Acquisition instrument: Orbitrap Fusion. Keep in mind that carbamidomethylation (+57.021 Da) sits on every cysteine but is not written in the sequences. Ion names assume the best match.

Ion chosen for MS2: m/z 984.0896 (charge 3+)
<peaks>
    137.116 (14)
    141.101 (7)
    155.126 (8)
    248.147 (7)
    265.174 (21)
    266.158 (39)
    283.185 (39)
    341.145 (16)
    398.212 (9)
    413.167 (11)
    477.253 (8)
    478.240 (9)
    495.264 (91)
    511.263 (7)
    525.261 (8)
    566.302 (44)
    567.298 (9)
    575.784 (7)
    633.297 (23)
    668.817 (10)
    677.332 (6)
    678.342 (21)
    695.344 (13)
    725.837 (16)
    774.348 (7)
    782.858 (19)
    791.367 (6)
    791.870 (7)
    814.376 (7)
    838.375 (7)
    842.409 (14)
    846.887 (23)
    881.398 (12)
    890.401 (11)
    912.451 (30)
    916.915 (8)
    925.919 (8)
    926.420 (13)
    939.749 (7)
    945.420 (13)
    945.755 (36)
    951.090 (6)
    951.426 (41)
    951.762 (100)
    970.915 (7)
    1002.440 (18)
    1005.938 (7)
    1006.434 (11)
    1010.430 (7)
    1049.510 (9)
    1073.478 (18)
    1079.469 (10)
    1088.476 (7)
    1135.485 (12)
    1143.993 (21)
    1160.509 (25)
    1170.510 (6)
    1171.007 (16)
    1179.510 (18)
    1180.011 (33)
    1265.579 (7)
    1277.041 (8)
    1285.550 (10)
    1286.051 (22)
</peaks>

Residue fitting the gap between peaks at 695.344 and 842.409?
With a residue mass of 147.068, phenylalanine (F) matches the gap of 147.065.

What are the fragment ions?
y1-H2O: 137.12
y1: 155.13
y2-H2O: 265.17
y2-NH3: 266.16
y2: 283.19
PDQ internal: 341.15
y3: 398.21
b4-H3PO4: 413.17
y4-H2O: 477.25
y4-NH3: 478.24
y4: 495.26
b9-H3PO4++: 525.26
y5: 566.30
y5 13C: 567.30
b10-H3PO4++: 575.78
b11-H3PO4++: 633.30
b12-H3PO4++: 668.82
y6-H2O: 677.33
b6-H3PO4: 678.34
y6: 695.34
b13-H3PO4++: 725.84
b14-H3PO4++: 782.86
y7: 842.41
b15-H3PO4++: 846.89
b16-H3PO4++: 890.40
b8-H3PO4: 912.45
b17-H3PO4++: 925.92
b17-H3PO4++ 13C: 926.42
precursor-H3PO4+++: 951.43
precursor-H3PO4+++ 13C: 951.76
y17++: 970.92
y8: 1002.44
b18-H3PO4++: 1005.94
b18-H3PO4++ 13C: 1006.43
b8: 1010.43
b9-H3PO4: 1049.51
y9: 1073.48
b19-H3PO4++: 1079.47
b20-H3PO4++: 1143.99
y10: 1160.51
b21-H3PO4++: 1179.51
b21-H3PO4++ 13C: 1180.01
b11-H3PO4: 1265.58
b23-H3PO4++: 1285.55
b23-H3PO4++ 13C: 1286.05

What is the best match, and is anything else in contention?
#1 S(ph)VEDVR(+10)PHHTDANNQSACFEAPDQK(+8) | 0.99

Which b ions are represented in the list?
b8.

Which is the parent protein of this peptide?
Protein PRRC2C (PRRC2C, Q9Y520), residues 878 to 902.

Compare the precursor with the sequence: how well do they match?
The calculated m/z comes out at 984.0895, for an error of +0.1 ppm.

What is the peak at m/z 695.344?
The ion at m/z 695.344 is y6, corresponding to the last 6 residues (EAPDQK), charge 1+.